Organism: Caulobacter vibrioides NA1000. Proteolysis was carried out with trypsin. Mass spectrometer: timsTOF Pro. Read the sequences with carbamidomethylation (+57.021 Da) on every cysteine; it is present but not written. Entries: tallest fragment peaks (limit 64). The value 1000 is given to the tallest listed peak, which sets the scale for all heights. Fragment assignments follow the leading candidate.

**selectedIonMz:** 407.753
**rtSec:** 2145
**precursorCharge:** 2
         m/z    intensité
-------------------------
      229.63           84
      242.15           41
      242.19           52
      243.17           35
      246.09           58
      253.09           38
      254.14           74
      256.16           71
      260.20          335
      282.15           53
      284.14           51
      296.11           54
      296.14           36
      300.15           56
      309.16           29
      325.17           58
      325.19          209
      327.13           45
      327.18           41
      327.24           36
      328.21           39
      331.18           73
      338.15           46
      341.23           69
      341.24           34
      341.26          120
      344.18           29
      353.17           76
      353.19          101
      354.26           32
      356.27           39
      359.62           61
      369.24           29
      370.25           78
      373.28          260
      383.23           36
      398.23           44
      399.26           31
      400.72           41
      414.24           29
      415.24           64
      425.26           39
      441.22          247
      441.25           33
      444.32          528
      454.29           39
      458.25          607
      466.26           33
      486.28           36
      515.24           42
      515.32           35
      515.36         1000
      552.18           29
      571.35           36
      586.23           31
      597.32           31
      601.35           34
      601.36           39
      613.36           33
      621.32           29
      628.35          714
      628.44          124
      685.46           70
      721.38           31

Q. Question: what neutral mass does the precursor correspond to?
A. M = (m/z − 1.00728) × 2 = 813.491 Da.

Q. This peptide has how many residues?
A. Its length is 8 residues.

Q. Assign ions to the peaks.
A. 260.20 y2 +LK, 373.28 y3 +I, 444.32 y4 +A, 515.36 y5 +A, 628.44 y6 +L, 685.46 y7 +G, 242.19 y2-H2O, 243.17 y2-NH3, 282.15 b3-H2O, 242.15 internal-GLA

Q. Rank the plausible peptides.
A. {"EGLAAILK": "99%"}

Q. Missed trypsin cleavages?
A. No missed sites.

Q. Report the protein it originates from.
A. Nucleoside-diphosphate-sugar epimerase (CCNA_01108, A0A0H3C7B7), residues 276 to 283.

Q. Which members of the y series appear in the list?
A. y2, y3, y4, y5, y6 and y7.

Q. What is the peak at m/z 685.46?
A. m/z 685.46 is labelled y7, which refers to the last 7 residues (GLAAILK), charge 1+.